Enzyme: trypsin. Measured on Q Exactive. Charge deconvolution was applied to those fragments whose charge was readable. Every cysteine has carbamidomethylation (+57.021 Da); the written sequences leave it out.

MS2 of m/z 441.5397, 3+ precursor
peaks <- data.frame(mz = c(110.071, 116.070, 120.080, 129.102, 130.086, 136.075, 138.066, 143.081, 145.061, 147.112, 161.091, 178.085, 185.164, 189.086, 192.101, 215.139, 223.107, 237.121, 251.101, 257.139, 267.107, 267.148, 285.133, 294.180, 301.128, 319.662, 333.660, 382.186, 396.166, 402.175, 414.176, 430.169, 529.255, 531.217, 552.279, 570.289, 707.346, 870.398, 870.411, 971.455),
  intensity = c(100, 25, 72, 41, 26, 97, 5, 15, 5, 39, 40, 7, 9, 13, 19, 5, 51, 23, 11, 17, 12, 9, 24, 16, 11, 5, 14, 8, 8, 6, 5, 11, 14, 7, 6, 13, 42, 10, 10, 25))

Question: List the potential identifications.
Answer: TSYTYHEFFK (prob. 0.99)

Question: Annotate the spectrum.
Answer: 110.071 imm(H); 120.080 imm(F); 129.102 y1-H2O; 130.086 y1-NH3; 136.075 imm(Y); 147.112 y1; 161.091 a2; 189.086 b2; 223.107 internal SY-CO; 251.101 internal SY; 267.107 internal HE; 294.180 y2; 301.128 internal YH; 396.166 internal HEF-H2O; 402.175 internal TYH; 414.176 internal HEF; 430.169 internal YHE; 531.217 internal TYHE; 552.279 y4-H2O; 570.289 y4; 707.346 y5; 870.411 y6; 971.455 y7